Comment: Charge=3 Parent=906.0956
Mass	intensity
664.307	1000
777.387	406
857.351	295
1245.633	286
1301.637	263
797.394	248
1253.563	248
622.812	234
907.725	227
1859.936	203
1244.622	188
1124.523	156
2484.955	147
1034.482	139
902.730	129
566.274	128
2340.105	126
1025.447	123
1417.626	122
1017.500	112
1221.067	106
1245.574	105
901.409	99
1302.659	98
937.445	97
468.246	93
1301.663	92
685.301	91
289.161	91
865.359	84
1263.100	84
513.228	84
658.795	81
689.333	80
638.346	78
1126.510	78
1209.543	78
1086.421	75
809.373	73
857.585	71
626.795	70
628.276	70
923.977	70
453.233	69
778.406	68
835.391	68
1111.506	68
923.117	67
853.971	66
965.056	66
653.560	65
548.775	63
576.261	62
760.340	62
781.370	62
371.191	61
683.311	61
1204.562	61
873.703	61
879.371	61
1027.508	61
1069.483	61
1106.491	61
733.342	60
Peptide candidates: {"YIYDQC[Propionamide]PAVAGYGPIEQLPDYNR": "99%"}
Mods: propionamide on C6
Theoretical neutral mass: 2715.2639 Da
Intensity explained: 48%
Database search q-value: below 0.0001
Protein's organism: Homo sapiens
Measured neutral mass: 2715.265 Da
Order taken from the database: Y1-Q5, P7-A8, A10-Y12, P14-I15, P19-Y21, N22-R23
What each peak is: 289.161 y2 +NR, 664.307 y5 +PDY, 777.387 y6 +L, 453.233 y7^2+ +Q, 1034.482 y8 +E, 1244.622 y10 +PI, 622.812 y10^2+, 1301.637 y11 +G, 1859.936 y17, 1017.500 y18^2+ +C[Propionamide], 683.311 b5, 857.351 b6 +C[Propionamide], 1025.447 b8 +PA, 1124.523 b9 +V, 1106.491 b9-H2O, 371.191 internal IEQ, 468.246 internal PIEQ, 1245.633 y10 13C

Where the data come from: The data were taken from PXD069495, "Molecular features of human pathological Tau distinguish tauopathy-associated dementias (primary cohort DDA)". Sampled organism(s): Homo sapiens. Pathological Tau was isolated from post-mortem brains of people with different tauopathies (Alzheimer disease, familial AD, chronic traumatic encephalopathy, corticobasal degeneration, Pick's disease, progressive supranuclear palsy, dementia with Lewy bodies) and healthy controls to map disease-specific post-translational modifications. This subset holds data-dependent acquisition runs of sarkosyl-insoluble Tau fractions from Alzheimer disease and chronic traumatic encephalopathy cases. Sample conditions: material: cerebral cortex; clinical group: chronic traumatic encephalopathy; extract: sarkosyl-insoluble fraction. The digestion used trypsin. The instrument was timsTOF Pro.